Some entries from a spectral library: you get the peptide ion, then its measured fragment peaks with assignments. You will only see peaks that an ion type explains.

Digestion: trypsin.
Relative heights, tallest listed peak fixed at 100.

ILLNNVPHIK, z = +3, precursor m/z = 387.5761
m/z 84.081 y 1 label Imm-K-NH3
m/z 86.096 y 100 label Imm-L/I
m/z 87.055 y 5 label Imm-N
m/z 110.072 y 1 label Imm-H
m/z 147.112 y 3 label y1
m/z 199.180 y 21 label a2
m/z 227.175 y 6 label b2
m/z 228.134 y 5 label int(LN)
m/z 229.093 y 4 label int(NN)
m/z 235.119 y 17 label int(PH)
m/z 251.150 y 2 label int(HI)
m/z 260.197 y 4 label y2
m/z 342.177 y 3 label int(LNN)
m/z 348.202 y 3 label int(PHI)
m/z 397.256 y 3 label y3
m/z 494.309 y 21 label y4
m/z 707.421 y 3 label y6
m/z 821.460 y 4 label y7
How sure: firm, 99%

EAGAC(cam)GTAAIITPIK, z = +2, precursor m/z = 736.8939
m/z 102.055 y 8 label a1
m/z 129.066 y 10 label int(AG)
m/z 129.102 y 8 label y1-H2O
m/z 130.086 y 8 label y1-NH3
m/z 133.043 y 48 label Imm-C(cam)
m/z 147.113 y 35 label y1
m/z 173.092 y 28 label a2
m/z 183.076 y 39 label b2-H2O
m/z 183.149 y 10 label int(PI-CO)
m/z 201.087 y 18 label b2
m/z 211.145 y 8 label int(PI)
m/z 240.097 y 11 label b3-H2O
m/z 258.108 y 32 label b3
m/z 301.148 y 22 label a4
m/z 311.136 y 40 label b4-H2O
m/z 319.106 y 8 label int(C(cam)GT)
m/z 329.145 y 9 label b4
m/z 357.249 y 100 label y3
m/z 458.299 y 45 label y4
m/z 571.381 y 24 label y5
m/z 684.463 y 24 label y6
m/z 755.500 y 34 label y7
m/z 826.545 y 36 label y8
m/z 984.603 y 70 label y10
m/z 1144.635 y 49 label y11
How sure: firm, 99%

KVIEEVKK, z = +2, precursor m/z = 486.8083
m/z 72.081 y 3 label Imm-V
m/z 84.081 y 66 label Imm-K-NH3
m/z 86.096 y 3 label Imm-L/I
m/z 101.107 y 8 label a1
m/z 129.102 y 100 label y1-H2O
m/z 130.086 y 11 label y1-NH3
m/z 147.113 y 17 label y1
m/z 200.175 y 2 label a2
m/z 210.160 y 3 label b2-H2O
m/z 211.144 y 6 label b2-NH3
m/z 228.171 y 10 label b2
m/z 257.197 y 3 label y2-H2O
m/z 275.207 y 11 label y2
m/z 341.254 y 2 label b3
m/z 358.162 y 3 label int(EEV)
m/z 372.176 y 7 label int(IEE)
m/z 374.277 y 6 label y3
m/z 422.757 y 1 label y7++
m/z 471.245 y 7 label int(VIEE)
m/z 477.801 y 3 label prec-H2O++
m/z 478.295 y 11 label prec-NH3++
m/z 503.316 y 4 label y4
m/z 582.313 y 2 label b5-NH3
m/z 599.338 y 3 label b5
m/z 632.362 y 7 label y5
m/z 670.411 y 2 label a6
m/z 698.404 y 3 label b6
m/z 745.444 y 27 label y6
m/z 826.493 y 2 label b7
m/z 844.513 y 15 label y7
How sure: firm, 99%

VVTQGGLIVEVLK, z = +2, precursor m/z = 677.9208
m/z 101.071 y 15 label Imm-Q
m/z 102.055 y 10 label Imm-E
m/z 129.102 y 42 label y1-H2O
m/z 130.087 y 12 label y1-NH3
m/z 147.113 y 14 label y1
m/z 171.149 y 100 label a2
m/z 199.144 y 65 label b2
m/z 228.133 y 23 label int(GGL)
m/z 260.197 y 9 label y2
m/z 282.182 y 7 label b3-H2O
m/z 287.135 y 11 label int(TQG)
m/z 300.191 y 10 label b3
m/z 359.265 y 13 label y3
m/z 488.308 y 9 label y4
m/z 587.378 y 10 label y5
m/z 700.454 y 14 label y6
m/z 870.551 y 8 label y8
m/z 927.590 y 54 label y9
m/z 1156.682 y 28 label y11
How sure: firm, 99%